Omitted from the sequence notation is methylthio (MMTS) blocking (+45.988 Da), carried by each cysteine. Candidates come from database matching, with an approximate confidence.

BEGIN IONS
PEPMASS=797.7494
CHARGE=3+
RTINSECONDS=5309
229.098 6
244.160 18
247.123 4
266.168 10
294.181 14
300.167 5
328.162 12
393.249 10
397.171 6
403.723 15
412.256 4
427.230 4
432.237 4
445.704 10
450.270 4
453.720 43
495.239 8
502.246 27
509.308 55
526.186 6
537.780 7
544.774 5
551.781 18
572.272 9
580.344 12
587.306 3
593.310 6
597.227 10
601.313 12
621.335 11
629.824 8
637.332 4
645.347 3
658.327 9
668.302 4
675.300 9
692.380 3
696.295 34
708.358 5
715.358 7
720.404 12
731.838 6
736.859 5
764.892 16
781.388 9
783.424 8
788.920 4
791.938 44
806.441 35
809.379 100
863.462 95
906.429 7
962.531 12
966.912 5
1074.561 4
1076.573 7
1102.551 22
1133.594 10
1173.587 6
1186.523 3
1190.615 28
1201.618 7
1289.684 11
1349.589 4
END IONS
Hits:
1) GDSHEAVLPPVVGGNVGPEAPPAPK	very high
Modifications: none
Mass error: +1.4 ppm
Intensity explained: 80%
Bond coverage: 16 of 24
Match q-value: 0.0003
Protein match: Secreted protein (HPBE_LOCUS11368, A0A183FTH2)
Residues: 45-69
Protein's organism: Heligmosomoides polygyrus
Identified fragments: 412.26 [y4], 509.31 [y5 +P], 580.34 [y6 +A], 806.44 [y8 +PE], 403.72 [y8^2], 863.46 [y9 +G], 432.24 [y9^2], 962.53 [y10 +V], 1076.57 [y11 +N], 1133.59 [y12 +G], 1190.62 [y13 +G], 1289.68 [y14 +V], 645.35 [y14^2], 791.94 [y17^2 +PPV], 526.19 [b5], 597.23 [b6 +A], 696.30 [b7 +V], 809.38 [b8 +L], 906.43 [b9 +P], 453.72 [b9^2], 502.25 [b10^2 +P], 1102.55 [b11 +V], 551.78 [b11^2], 1201.62 [b12 +V], 601.31 [b12^2], 629.82 [b13^2 +G], 715.36 [b15^2 +GN], 764.89 [b16^2 +V], 1173.59 [y13-NH3], 783.42 [y17-NH3^2], 668.30 [a7], 781.39 [a8], 1074.56 [a11], 294.18 [internal PPV], 328.16 [internal VGGN], 393.25 [internal PPVV], 450.27 [internal PPVVG]

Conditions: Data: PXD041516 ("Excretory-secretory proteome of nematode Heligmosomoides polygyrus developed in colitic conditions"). The material is from Heligmosomoides polygyrus bakeri. The sample: material: excretory-secretory products; time: L4 stage (6 days post infection). Cleavage enzyme: trypsin. The peptides were measured on LTQ Orbitrap Elite.